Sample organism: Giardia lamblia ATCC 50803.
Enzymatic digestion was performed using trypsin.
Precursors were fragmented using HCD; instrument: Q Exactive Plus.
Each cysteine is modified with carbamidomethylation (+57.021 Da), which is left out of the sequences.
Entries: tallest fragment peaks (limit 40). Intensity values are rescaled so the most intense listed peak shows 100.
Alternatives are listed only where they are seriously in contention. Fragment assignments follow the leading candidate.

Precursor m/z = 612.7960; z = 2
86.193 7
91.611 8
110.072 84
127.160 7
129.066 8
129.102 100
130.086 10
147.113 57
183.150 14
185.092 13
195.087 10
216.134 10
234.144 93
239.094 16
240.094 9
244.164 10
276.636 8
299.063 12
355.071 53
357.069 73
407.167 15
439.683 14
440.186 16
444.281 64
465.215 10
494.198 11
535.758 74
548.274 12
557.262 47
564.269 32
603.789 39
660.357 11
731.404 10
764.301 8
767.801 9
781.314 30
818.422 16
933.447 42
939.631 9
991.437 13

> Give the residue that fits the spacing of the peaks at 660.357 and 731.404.
The observed gap, 71.047, agrees with the residue mass of alanine (A), 71.037.

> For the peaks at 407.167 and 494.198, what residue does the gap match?
A residue mass of 87.032, that of serine (S), matches the observed gap of 87.031.

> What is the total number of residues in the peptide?
Length: 12 residues.

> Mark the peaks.
110.072  Imm-H
129.102  y1-H2O
130.086  y1-NH3
147.113  y1
195.087  int(GH)
216.134  y2-H2O
234.144  y2
407.167  b4
439.683  b9^2
440.186  b9^2 iso1
444.281  y4
494.198  b5
535.758  y10^2
564.269  y11^2
603.789  prec-H2O^2
660.357  y6
731.404  y7
781.314  b8
818.422  y8
933.447  y9
991.437  b10

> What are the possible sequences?
- PGHDSASEPISK (confidence 0.99)